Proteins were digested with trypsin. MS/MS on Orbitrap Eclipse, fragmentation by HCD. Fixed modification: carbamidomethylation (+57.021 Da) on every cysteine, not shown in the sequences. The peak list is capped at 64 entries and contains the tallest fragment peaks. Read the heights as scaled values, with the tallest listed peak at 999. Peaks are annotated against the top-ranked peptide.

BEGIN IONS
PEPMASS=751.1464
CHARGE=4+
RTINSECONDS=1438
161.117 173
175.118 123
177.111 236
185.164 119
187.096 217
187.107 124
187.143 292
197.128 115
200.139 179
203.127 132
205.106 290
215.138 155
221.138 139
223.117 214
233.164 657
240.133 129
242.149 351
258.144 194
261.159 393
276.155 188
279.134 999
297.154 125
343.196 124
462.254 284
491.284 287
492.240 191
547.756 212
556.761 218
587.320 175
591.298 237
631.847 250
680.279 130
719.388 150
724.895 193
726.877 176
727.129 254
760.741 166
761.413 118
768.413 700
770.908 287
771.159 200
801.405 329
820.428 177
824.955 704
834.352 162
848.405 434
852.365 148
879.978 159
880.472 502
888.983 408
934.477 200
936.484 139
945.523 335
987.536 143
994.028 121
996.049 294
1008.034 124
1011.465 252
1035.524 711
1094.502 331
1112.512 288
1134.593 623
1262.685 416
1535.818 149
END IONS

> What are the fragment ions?
1035.524 y9, 824.955 y15++, 768.413 y14++, 233.164 a2, 1134.593 y10, 880.472 y16-NH3++, 848.405 b8, 1262.685 y11, 888.983 y16++, 261.159 b2, 242.149 int(LQ), 945.523 y17++, 1094.502 b10-H2O, 996.049 y18++, 187.143 int(TL-CO), 1112.512 b10, 462.254 y4, 1011.465 b9, 631.847 y11++, 591.298 y5, 556.761 b10++, 223.117 y4-NH3++, 547.756 b10-H2O++, 934.477 y8, 258.144 y2-H2O, 724.895 y13++, 276.155 y2, 200.139 int(AK), 879.978 y16-H2O++, 215.138 int(TL), 719.388 y6, 1535.818 y14, 987.536 y18-NH3++, 187.107 int(SV), 343.196 int(TLQ), 197.128 int(TL-H2O)

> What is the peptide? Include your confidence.
IFAKGNCGYTLQLSSVKVTNTKESVEK
ID confidence: 99%